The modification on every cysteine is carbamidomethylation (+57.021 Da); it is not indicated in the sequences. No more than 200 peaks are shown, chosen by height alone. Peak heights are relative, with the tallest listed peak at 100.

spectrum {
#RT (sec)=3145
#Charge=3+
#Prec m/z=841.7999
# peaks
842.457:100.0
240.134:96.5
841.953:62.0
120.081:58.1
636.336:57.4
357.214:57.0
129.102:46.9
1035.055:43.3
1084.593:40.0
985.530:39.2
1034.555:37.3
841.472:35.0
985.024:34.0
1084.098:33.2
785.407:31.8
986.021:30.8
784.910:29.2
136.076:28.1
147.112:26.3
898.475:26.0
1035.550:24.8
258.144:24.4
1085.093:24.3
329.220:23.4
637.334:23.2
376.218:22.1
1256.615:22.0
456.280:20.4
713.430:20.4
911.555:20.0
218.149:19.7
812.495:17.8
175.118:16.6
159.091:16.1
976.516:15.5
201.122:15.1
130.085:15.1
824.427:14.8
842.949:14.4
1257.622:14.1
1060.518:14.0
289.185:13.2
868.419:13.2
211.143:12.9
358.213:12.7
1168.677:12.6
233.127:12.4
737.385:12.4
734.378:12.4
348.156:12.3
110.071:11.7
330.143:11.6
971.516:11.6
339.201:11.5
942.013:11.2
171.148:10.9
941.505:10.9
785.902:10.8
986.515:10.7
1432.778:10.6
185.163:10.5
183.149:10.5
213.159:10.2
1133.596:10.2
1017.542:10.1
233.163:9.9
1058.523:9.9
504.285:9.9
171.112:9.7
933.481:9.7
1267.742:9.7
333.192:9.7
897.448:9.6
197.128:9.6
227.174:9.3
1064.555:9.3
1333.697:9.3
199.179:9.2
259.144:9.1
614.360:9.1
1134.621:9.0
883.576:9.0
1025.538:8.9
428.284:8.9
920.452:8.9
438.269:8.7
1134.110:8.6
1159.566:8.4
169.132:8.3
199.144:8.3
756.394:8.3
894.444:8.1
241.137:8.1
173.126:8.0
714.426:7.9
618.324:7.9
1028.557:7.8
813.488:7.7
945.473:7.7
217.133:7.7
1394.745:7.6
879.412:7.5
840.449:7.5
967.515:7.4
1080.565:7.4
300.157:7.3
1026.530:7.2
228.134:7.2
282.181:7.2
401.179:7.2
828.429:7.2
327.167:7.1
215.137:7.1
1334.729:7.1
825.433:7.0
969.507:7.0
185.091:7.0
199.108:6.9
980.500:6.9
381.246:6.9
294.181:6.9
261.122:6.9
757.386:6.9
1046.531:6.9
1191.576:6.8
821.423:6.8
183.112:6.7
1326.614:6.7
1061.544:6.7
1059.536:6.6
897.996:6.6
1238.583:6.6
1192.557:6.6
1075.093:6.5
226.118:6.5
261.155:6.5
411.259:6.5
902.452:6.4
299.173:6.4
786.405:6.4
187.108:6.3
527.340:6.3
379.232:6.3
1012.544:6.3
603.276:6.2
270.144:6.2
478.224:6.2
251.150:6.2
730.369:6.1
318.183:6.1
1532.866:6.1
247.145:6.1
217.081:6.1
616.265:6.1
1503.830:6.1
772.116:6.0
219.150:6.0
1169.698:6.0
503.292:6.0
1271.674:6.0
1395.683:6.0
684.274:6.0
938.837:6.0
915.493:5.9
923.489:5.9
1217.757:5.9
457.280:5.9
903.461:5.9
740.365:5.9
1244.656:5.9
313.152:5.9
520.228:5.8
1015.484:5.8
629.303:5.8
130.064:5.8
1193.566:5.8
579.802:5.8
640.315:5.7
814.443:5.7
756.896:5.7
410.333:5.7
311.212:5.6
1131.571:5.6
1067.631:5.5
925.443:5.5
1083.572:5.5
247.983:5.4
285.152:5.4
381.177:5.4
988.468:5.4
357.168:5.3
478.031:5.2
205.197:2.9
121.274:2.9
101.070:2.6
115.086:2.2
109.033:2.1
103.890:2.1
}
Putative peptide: GSLVVVSSLLGRVPTSFSTPYSAAK 0.99
Chemical formula: C114H187N29O35; Theoretical neutral mass: 2522.3744 Da; Mass error: +1.4 ppm; Intensity explained: 51%; Order not shown by the fragments: G1-L3, R12-V13, S16-F17
Matched peaks: 120.081 -> imm F; 129.102 -> y1-H2O; 130.085 -> y1-NH3; 136.076 -> imm Y; 147.112 -> y1; 169.132 -> internal-VP-CO; 171.112 -> internal-LG; 171.148 -> internal-VV-CO; 185.163 -> internal-LV-CO; 187.108 -> internal-VS; 197.128 -> internal-VP; 199.108 -> internal-PT; 199.144 -> internal-VV; 199.179 -> internal-LL-CO; 201.122 -> y2-NH3; 213.159 -> internal-LV; 218.149 -> y2; 219.150 -> y2 iso1; 227.174 -> internal-LL; 233.127 -> internal-PY-CO; 240.134 -> b3-H2O; 241.137 -> b3-H2O iso1; 258.144 -> b3; 261.122 -> internal-PY; 270.144 -> y5^2; 289.185 -> y3; 329.220 -> a4; 330.143 -> internal-PYS-H2O; 339.201 -> b4-H2O; 348.156 -> internal-PYS; 357.214 -> b4; 358.213 -> y4-H2O; 376.218 -> y4; 428.284 -> a5; 438.269 -> b5-H2O; 456.280 -> b5; 457.280 -> b5 iso1; 618.324 -> y6-H2O; 636.336 -> y6; 637.334 -> y6 iso1; 737.385 -> y7; 756.394 -> y14^2; 756.896 -> y14^2 iso1; 784.910 -> y15^2; 785.407 -> y15^2 iso1; 785.902 -> y15^2 iso2; 786.405 -> y15^2 iso3; 824.427 -> y8; 825.433 -> y8 iso1; 897.996 -> y17^2; 941.505 -> y18^2; 942.013 -> y18^2 iso1; 976.516 -> y19-NH3^2; 985.024 -> y19^2; 985.530 -> y19^2 iso1; 1025.538 -> y20-H2O^2; 1034.555 -> y20^2; 1035.055 -> y20^2 iso1; 1035.550 -> y20^2 iso2; 1058.523 -> y10; 1075.093 -> y21-H2O^2; 1084.098 -> y21^2; 1084.593 -> y21^2 iso1; 1085.093 -> y21^2 iso2; 1159.566 -> y11; 1256.615 -> y12; 1257.622 -> y12 iso1

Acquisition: The sample: run type: standard. Fragmentation used: HCD. Sample: chemically synthesised peptides.